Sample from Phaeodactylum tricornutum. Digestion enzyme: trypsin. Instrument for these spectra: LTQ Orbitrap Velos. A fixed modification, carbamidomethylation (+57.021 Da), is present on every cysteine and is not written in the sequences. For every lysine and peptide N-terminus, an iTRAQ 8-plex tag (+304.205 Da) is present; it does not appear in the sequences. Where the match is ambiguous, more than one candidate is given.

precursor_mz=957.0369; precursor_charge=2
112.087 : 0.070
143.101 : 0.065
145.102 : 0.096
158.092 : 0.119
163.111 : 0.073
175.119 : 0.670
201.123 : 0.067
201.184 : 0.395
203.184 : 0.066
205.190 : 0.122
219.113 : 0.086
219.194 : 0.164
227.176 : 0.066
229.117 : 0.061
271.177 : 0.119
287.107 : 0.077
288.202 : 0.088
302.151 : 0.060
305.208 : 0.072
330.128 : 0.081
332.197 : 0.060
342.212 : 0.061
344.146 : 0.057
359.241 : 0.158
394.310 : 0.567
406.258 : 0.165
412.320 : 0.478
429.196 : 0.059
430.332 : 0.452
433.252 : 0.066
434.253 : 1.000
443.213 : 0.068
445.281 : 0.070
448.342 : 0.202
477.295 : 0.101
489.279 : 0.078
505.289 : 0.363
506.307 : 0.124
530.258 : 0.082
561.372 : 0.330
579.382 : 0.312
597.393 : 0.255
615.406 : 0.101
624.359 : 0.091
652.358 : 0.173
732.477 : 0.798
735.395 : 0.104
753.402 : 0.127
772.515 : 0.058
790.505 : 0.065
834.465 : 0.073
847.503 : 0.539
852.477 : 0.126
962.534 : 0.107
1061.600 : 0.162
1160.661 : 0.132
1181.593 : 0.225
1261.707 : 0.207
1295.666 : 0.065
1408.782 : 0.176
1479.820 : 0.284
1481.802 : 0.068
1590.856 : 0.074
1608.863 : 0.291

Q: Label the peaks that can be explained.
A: 175.119: y1 +R; 288.202: y2 +L; 359.241: y3 +A; 506.307: y4 +F; 732.477: y6 +LL; 847.503: y7 +D; 962.534: y8 +D; 1061.600: y9 +V; 1160.661: y10 +V; 1261.707: y11 +T; 1408.782: y12 +F; 1479.820: y13 +A; 434.253: b1 +E; 505.289: b2 +A; 652.358: b3 +F; 753.402: b4 +T; 852.477: b5 +V; 1181.593: b8 +VDD; 158.092: y1-NH3; 271.177: y2-NH3; 342.212: y3-NH3; 489.279: y4-NH3; 735.395: b4-H2O; 834.465: b5-H2O; 406.258: a1; 477.295: a2; 624.359: a3; 201.123: int TV; 219.113: int AF; 227.176: int LL; 229.117: int DL; 330.128: int VDD; 332.197: int LFA; 344.146: int DDL; 429.196: int VVDD; 443.213: int VDDL; 445.281: int LLFA; 112.087: immonium R-NH3

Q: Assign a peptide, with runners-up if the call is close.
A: EAFTVVDDLLFALR
Probability correct: 99%

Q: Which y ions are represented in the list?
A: y1, y2, y3, y4, y6, y7, y8, y9, y10, y11, y12 and y13.